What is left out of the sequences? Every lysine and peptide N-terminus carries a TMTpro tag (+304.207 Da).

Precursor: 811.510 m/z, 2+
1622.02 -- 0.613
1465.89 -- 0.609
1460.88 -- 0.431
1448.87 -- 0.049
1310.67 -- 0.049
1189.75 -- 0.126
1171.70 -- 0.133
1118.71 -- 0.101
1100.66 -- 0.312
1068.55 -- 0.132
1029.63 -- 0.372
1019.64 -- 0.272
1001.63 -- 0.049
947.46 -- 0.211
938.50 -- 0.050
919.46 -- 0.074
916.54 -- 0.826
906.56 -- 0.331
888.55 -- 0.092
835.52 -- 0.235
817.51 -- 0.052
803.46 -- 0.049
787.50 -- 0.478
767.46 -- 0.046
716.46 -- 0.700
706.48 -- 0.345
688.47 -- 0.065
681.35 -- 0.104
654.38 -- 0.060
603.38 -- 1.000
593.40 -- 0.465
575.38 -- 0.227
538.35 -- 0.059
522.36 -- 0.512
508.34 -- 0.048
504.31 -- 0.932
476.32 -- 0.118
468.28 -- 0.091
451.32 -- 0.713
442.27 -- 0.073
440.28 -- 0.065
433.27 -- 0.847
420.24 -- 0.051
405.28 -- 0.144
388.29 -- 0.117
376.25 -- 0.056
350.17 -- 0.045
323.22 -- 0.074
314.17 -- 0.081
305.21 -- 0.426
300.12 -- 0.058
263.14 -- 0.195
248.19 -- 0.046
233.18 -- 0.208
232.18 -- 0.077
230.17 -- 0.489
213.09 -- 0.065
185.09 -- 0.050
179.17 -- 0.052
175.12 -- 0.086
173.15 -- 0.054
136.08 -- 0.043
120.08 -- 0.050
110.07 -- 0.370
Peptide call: QAVLAELAAK
Conf.: almost certain, 99%
Molecular formula: C61[13C]14H130N14[15N]4O20
Monoisotopic mass: 1621.0060 Da
Explained intensity: 71%
Bonds covered: 9 of 9
Source protein: Alanine aminotransferase 1 (GPT, P24298)
Residues: 380-389
Residues whose order the peaks leave open: none
Peak annotations: 451.32 = y(1) | 522.36 = y(2) | 593.40 = y(3) | 706.48 = y(4) | 835.52 = y(5) | 906.56 = y(6) | 1019.64 = y(7) | 1118.71 = y(8) | 1189.75 = y(9) | 433.27 = b(1) | 504.31 = b(2) | 603.38 = b(3) | 716.46 = b(4) | 787.50 = b(5) | 916.54 = b(6) | 1029.63 = b(7) | 1100.66 = b(8) | 1171.70 = b(9) | 688.47 = y(4)-18 | 817.51 = y(5)-18 | 888.55 = y(6)-18 | 1001.63 = y(7)-18 | 405.28 = a(1) | 476.32 = a(2) | 575.38 = a(3) | 1622.02 = precursor | 314.17 = int(LAE) | 305.21 = cleaved tag

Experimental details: The sample originates from Homo sapiens. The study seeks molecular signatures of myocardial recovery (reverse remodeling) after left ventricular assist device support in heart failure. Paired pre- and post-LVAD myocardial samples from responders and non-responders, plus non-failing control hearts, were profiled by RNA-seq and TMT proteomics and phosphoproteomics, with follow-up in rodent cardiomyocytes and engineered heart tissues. Heart tissue reduced/alkylated (TCEP, chloroacetamide), SP3 Lys-C/trypsin digestion, TiO2 then Fe-NTA phosphopeptide enrichment, TMTpro labelling, high-pH reversed-phase fractionation into 12 fractions, nanoLC C18 on Q Exactive HF-X, DDA top15 HCD. The digest was prepared with trypsin. MS/MS acquired on Q Exactive HF-X. Fragments with a clear isotope pattern were recalculated as singly charged ions.